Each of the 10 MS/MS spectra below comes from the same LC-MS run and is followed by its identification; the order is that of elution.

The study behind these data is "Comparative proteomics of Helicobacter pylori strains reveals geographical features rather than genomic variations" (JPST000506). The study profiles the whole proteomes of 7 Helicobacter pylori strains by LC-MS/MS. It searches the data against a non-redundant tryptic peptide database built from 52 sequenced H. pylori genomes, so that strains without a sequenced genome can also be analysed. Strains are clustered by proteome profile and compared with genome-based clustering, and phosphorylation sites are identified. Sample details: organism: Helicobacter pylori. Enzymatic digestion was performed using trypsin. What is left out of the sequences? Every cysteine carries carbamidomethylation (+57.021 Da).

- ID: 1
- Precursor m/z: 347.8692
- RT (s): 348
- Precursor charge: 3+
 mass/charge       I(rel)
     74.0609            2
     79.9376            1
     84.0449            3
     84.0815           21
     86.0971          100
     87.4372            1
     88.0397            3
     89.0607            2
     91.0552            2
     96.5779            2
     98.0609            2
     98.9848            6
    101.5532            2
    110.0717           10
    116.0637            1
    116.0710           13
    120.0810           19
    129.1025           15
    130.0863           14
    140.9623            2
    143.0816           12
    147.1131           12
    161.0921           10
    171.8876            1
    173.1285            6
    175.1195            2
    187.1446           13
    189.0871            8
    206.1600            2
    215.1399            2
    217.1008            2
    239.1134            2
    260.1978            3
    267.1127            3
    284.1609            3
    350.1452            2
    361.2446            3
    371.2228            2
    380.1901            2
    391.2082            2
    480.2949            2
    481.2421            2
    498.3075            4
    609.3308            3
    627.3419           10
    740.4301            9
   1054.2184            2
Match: ISTLEHTLK
How sure: high, 99%
Assignments: 86.0971 (imm. L/I); 84.0815 (imm. K-NH3); 129.1025 (y1-H2O); 130.0863 (y1-NH3); 187.1446 (internal TL-CO); 147.1131 (y1); 161.0921 (internal ST-CO); 110.0717 (imm. H); 627.3419 (y5); 740.4301 (y6); 189.0871 (internal ST); 173.1285 (a2); 498.3075 (y4); 361.2446 (y3); 284.1609 (b3-H2O); 609.3308 (y5-H2O); 260.1978 (y2); 84.0449 (imm. E-H2O); 215.1399 (internal TL); 481.2421 (internal TLEH); 74.0609 (y1²⁺); 480.2949 (y4-H2O); 239.1134 (internal HT)

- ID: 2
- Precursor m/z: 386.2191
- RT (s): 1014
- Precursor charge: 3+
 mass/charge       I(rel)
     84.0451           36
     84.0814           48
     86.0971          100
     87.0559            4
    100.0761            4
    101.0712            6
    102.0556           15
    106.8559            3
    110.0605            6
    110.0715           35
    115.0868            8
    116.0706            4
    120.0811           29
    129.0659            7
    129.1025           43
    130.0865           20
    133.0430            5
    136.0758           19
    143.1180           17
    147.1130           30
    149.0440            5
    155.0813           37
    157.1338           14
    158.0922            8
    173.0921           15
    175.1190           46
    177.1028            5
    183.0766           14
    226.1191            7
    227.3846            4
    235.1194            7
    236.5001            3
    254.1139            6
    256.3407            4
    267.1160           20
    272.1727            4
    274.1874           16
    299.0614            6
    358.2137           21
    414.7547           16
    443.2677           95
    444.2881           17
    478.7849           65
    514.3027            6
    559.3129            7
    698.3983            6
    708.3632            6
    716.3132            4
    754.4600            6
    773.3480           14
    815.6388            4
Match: EAAGIRDGLVR
How sure: high, 99%
Assignments: 86.0971 (imm. L/I); 443.2677 (y8²⁺); 478.7849 (y9²⁺); 175.1190 (y1); 84.0451 (imm. E-H2O); 358.2137 (y6²⁺); 444.2881 (y4); 414.7547 (y7²⁺); 274.1874 (y2); 173.0921 (a2); 102.0556 (a1); 183.0766 (b2-H2O); 158.0922 (y1-NH3); 559.3129 (y5); 129.0659 (internal AG); 514.3027 (y10²⁺); 254.1139 (b3-H2O); 698.3983 (y6-NH3); 101.0712 (internal AG-CO)

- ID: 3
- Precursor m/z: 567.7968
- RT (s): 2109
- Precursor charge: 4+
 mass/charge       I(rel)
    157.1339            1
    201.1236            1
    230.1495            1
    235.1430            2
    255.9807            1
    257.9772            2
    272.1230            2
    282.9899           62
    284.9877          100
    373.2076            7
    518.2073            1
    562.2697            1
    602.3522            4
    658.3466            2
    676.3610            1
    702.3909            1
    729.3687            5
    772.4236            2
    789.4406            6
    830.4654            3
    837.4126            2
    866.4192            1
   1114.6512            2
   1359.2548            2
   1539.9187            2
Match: RVESWAHSKEEVDITKPEK
How sure: fairly high, 90%
Assignments: 373.2076 (y3); 729.3687 (b6); 602.3522 (y5); 830.4654 (y7); 658.3466 (y11²⁺); 866.4192 (b7)

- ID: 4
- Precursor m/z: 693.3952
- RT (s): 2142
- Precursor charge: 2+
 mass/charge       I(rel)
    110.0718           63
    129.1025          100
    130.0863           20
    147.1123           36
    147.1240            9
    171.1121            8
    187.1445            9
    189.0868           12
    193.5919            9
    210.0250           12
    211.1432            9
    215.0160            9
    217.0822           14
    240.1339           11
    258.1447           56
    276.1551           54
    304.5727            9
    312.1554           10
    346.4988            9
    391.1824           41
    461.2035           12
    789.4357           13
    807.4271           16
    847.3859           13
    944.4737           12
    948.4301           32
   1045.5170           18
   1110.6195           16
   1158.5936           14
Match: KVITHGFIVDEK
How sure: high, 99%
Assignments: 129.1025 (y1-H2O); 110.0718 (imm. H); 258.1447 (y2-H2O); 276.1551 (y2); 391.1824 (y3); 147.1123 (y1); 130.0863 (y1-NH3); 1045.5170 (y9); 1110.6195 (b10); 807.4271 (y7); 1158.5936 (y10); 944.4737 (y8); 211.1432 (b2-NH3)

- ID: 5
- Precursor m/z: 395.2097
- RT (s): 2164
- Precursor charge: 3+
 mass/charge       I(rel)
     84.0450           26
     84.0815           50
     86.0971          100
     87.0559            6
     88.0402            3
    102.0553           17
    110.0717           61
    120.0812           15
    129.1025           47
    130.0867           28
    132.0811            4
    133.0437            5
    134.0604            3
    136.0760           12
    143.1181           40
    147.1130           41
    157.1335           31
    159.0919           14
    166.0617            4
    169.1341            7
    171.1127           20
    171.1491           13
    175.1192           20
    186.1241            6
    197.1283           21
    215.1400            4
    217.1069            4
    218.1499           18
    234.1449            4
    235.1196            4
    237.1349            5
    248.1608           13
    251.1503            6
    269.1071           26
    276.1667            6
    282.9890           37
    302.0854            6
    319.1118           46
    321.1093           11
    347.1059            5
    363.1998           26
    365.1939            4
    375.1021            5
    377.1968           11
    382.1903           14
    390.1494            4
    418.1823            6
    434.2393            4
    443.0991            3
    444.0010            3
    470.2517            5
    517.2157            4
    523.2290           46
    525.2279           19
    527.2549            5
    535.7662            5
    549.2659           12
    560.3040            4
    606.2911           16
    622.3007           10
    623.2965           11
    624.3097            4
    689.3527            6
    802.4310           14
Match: LMHLEENVAK
How sure: high, 99%
Assignments: 86.0971 (imm. L/I); 110.0717 (imm. H); 84.0815 (imm. K-NH3); 129.1025 (y1-H2O); 147.1130 (y1); 130.0867 (y1-NH3); 84.0450 (imm. E-H2O); 218.1499 (y2); 102.0553 (imm. E); 382.1903 (b3); 802.4310 (y7); 689.3527 (y6); 87.0559 (imm. N); 470.2517 (y8²⁺); 527.2549 (y9-NH3²⁺); 535.7662 (y9²⁺); 560.3040 (y5)

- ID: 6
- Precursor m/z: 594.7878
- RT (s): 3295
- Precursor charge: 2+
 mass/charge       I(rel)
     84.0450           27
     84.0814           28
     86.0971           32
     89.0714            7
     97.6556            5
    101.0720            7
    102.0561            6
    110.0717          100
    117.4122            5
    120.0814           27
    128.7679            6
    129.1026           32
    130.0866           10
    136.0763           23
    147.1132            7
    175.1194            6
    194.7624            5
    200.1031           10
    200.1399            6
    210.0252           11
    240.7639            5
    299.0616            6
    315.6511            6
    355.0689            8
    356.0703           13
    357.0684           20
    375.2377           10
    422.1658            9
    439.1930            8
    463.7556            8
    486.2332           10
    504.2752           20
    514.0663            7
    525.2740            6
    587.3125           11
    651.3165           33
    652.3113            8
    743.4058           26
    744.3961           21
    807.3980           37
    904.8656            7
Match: [Gln->pyro-Glu]-QAAQGVM[Oxidation]ESLR
How sure: high, 99%
Assignments: 807.3980 (y7); 651.3165 (y5); 86.0971 (imm. L/I); 84.0450 (a1); 743.4058 (y7-CH4SO); 504.2752 (y4); 587.3125 (y5-CH4SO); 375.2377 (y3); 422.1658 (b5-NH3); 439.1930 (b5); 101.0720 (imm. Q); 175.1194 (y1); 102.0561 (imm. E)

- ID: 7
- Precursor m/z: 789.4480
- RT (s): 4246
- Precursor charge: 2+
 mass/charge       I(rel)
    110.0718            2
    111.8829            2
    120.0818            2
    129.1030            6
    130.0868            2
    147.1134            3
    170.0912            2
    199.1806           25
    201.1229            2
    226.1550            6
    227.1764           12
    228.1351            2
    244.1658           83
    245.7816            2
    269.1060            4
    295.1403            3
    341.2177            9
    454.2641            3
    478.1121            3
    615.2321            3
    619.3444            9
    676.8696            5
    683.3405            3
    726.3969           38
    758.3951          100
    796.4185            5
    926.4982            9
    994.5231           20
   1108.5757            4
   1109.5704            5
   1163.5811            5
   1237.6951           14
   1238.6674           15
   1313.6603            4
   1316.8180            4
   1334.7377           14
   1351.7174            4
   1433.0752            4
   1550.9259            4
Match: IINPTINDKPIDPK
How sure: fairly high, 90%
Assignments: 244.1658 (y2); 199.1806 (a2); 1334.7377 (b12); 1237.6951 (y11); 227.1764 (b2); 619.3444 (y11²⁺); 341.2177 (b3); 926.4982 (y8); 226.1550 (y2-H2O); 129.1030 (y1-H2O); 1351.7174 (y12); 454.2641 (y4-H2O); 147.1134 (y1); 228.1351 (internal IN); 130.0868 (y1-NH3)

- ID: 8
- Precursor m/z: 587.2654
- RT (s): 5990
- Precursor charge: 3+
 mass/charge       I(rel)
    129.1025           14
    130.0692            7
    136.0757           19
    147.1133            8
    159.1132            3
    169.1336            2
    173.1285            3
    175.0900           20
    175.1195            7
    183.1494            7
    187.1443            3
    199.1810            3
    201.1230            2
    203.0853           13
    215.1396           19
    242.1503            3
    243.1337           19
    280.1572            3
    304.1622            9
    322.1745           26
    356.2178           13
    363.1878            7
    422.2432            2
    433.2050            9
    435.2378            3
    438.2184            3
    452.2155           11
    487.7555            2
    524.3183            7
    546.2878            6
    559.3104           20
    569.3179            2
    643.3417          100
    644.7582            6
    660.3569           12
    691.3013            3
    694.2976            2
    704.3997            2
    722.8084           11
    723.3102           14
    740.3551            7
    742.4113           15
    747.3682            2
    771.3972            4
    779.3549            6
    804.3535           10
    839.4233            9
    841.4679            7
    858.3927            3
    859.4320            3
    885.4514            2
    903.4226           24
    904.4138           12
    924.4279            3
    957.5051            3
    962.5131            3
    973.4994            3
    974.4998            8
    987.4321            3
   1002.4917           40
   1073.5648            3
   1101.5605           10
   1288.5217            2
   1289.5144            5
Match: MAIGVGDEECEFM[Oxidation]KK
How sure: fairly high, 90%
Assignments: 175.0900 (a2); 723.3102 (y12²⁺ M+1); 129.1025 (y1-H2O); 203.0853 (b2); 722.8084 (y12²⁺); 147.1133 (y1); 644.7582 (y10²⁺); 779.3549 (y13²⁺); 987.4321 (y7); 858.3927 (y6); 1288.5217 (y10); 694.2976 (y11²⁺); 569.3179 (y4); 422.2432 (y3)

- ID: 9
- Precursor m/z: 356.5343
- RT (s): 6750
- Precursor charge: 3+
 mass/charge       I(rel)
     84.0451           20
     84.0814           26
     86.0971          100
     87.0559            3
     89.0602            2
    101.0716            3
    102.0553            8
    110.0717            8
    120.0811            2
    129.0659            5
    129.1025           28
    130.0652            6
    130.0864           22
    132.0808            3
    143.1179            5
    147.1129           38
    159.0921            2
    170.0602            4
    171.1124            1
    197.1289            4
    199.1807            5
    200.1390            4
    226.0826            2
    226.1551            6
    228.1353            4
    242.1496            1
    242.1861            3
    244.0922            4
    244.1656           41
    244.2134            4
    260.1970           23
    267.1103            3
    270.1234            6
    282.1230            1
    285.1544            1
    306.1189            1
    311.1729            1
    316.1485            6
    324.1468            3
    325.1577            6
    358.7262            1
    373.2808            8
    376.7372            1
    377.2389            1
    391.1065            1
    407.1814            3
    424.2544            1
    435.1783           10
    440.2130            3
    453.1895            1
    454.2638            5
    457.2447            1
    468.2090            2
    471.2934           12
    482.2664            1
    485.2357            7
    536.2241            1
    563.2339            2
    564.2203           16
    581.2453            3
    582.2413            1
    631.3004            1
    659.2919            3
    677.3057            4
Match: EWHEILLK
How sure: high, 99%
Assignments: 86.0971 (imm. L/I); 147.1129 (y1); 129.1025 (y1-H2O); 84.0814 (imm. K-NH3); 260.1970 (y2); 130.0864 (y1-NH3); 84.0451 (imm. E-H2O); 564.2203 (b4-H2O); 435.1783 (b3-H2O); 110.0717 (imm. H); 102.0553 (a1); 373.2808 (y3); 677.3057 (b5-H2O); 267.1103 (internal HE); 324.1468 (internal WH); 242.1861 (y2-H2O); 159.0921 (imm. W); 453.1895 (b3); 376.7372 (y6²⁺)

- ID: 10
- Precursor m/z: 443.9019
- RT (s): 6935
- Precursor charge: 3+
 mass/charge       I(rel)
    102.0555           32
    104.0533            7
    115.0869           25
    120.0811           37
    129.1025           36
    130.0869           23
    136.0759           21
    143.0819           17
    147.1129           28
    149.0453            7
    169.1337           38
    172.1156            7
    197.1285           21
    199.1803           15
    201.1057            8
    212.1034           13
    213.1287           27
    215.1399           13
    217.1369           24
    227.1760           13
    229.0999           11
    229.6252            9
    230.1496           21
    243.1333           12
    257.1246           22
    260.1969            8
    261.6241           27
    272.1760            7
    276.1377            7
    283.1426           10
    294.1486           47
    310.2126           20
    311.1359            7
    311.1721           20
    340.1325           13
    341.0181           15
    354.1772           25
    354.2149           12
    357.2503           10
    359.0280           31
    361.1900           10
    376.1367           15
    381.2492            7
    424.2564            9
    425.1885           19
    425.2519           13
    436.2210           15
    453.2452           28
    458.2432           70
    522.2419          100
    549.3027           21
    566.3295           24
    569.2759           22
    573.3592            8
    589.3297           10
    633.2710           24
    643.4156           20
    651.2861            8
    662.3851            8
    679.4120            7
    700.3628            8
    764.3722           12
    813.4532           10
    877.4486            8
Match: AANPVLLEPMM[Oxidation]K
How sure: high, 98%
Assignments: 522.2419 (y4); 458.2432 (y4-CH4SO); 294.1486 (y2); 169.1337 (internal PV-CO); 129.1025 (y1-H2O); 102.0555 (imm. E); 147.1129 (y1); 453.2452 (b5); 261.6241 (y4²⁺); 115.0869 (a2); 354.1772 (b4); 566.3295 (b6); 633.2710 (y5-H2O); 130.0869 (y1-NH3); 257.1246 (b3); 549.3027 (b6-NH3); 197.1285 (internal PV); 230.1496 (y2-CH4SO); 310.2126 (internal PVL); 311.1721 (internal NPV); 425.1885 (y3); 143.0819 (b2); 376.1367 (internal PMM[Oxidation]); 199.1803 (internal LL-CO); 436.2210 (b5-NH3); 215.1399 (internal LE-CO); 425.2519 (a5); 212.1034 (internal NP); 227.1760 (internal LL); 243.1333 (internal LE); 764.3722 (y6); 229.0999 (internal PM); 283.1426 (internal ANP); 361.1900 (y3-CH4SO); 813.4532 (y7-CH4SO); 229.6252 (y4-CH4SO²⁺); 424.2564 (internal NPVL); 651.2861 (y5); 662.3851 (b7-NH3); 877.4486 (y7); 201.1057 (internal PM-CO); 276.1377 (y2-H2O); 679.4120 (b7); 104.0533 (imm. M)